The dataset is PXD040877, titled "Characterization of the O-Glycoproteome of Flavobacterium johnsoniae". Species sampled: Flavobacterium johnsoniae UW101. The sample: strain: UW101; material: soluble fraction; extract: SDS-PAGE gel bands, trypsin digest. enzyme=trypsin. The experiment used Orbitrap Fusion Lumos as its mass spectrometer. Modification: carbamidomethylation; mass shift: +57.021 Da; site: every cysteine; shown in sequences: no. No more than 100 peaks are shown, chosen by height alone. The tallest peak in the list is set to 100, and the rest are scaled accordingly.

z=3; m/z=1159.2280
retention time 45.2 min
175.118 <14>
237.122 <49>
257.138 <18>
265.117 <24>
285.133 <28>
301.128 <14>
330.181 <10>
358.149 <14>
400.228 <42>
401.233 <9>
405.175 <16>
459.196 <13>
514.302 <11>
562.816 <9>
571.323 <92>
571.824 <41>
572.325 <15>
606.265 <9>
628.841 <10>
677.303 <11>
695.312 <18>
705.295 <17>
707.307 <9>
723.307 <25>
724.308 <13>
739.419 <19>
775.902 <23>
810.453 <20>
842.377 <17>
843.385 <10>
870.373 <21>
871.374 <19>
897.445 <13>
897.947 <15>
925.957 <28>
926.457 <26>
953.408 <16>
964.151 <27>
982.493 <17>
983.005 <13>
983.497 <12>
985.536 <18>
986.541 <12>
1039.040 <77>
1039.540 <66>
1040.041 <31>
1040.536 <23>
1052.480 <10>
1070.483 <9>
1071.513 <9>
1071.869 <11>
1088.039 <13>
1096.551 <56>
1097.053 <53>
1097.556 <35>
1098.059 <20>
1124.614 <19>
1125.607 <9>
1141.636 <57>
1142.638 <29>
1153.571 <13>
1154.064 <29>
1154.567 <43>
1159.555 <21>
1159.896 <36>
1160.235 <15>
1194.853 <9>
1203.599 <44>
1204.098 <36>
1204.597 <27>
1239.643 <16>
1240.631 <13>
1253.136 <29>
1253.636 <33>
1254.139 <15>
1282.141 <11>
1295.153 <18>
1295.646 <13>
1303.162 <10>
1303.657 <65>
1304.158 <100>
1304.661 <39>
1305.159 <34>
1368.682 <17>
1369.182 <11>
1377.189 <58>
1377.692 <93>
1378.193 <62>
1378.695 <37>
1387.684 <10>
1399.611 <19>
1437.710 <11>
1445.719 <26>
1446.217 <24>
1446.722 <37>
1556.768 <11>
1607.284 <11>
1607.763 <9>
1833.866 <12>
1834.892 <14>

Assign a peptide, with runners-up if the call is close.
- TYTGYHFTVVN[Deamidated]DLLGGGEFFDNTVASLRPAGR	0.98

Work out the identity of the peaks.
  1304.158 y25++ iso1
  1377.692 y26++ iso1
  571.323 y11++
  1039.040 y20++
  1039.540 y20++ iso1
  1303.657 y25++
  1378.193 y26++ iso2
  1377.189 y26++
  1141.636 y11
  1096.551 y21++
  1097.053 y21++ iso1
  237.122 a2
  1203.599 y23++
  1154.567 y22++ iso1
  400.228 y4
  571.824 y11++ iso1
  1304.661 y25++ iso2
  1446.722 y27++ iso2
  1378.695 y26++ iso3
  1204.098 y23++ iso1
  1097.556 y21++ iso2
  1305.159 y25++ iso3
  1253.636 y24++ iso1
  1040.041 y20++ iso2
  1253.136 y24++
  1142.638 y11 iso1
  1154.064 y22++
  285.133 int HF
  925.957 y18++
  1204.597 y23++ iso2
  1445.719 y27++
  926.457 y18++ iso1
  723.307 b6
  265.117 b2
  1446.217 y27++ iso1
  1040.536 y20++ iso3
  775.902 y14++
  870.373 b7
  1098.059 y21++ iso3
  810.453 y8-NH3
  739.419 y7-NH3
  1124.614 y11-NH3
  1399.611 b12
  871.374 b7 iso1
  1295.153 y25-NH3++
  257.138 int HF-CO
  695.312 a6
  842.377 a7
  705.295 b6-H2O
  1368.682 y26-NH3++
  982.493 y19++
  405.175 b4-H2O
  1239.643 y12-NH3
  953.408 b8-H2O
  572.325 y11++ iso2
  1254.139 y24++ iso2
  897.947 y17++ iso1
  301.128 int YH
  175.118 y1
  358.149 int GYH
  459.196 int TGYH
  724.308 b6 iso1
  1088.039 y21-NH3++
  1295.646 y25-NH3++ iso1
  897.445 y17++
  1833.866 y18-NH3
  1369.182 y26-NH3++ iso1
  514.302 y10++
  843.385 a7 iso1
  628.841 y12++
  1052.480 b9-H2O
  1070.483 b9
  401.233 y4 iso1
  1607.763 b14-H2O

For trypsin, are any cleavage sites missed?
The peptide contains none.

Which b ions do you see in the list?
b2, b6, b7, b9 and b12.

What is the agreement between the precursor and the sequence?
Theoretical m/z = 1159.2354, thus error = -6.4 ppm.